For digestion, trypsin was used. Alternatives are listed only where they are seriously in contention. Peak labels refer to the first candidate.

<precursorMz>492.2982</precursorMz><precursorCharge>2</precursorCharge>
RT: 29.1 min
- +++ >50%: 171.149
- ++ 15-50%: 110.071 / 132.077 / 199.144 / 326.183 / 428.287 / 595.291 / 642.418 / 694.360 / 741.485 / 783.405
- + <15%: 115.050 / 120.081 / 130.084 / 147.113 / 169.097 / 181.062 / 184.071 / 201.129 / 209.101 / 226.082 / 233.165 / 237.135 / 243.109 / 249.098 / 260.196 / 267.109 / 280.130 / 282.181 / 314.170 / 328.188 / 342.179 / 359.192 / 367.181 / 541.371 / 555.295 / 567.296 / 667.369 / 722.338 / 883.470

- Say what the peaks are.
  * 130.084 = y1-NH3
* 147.113 = y1
* 226.082 = b2-NH3
* 243.109 = b2
* 260.196 = y2
* 342.179 = b3
* 428.287 = y4
* 541.371 = y5
* 642.418 = y6
* 741.485 = y7

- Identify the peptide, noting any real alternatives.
    NQVTLPALK | confident

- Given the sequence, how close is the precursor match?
  The deviation from the calculated m/z of 492.2978 is +0.7 ppm.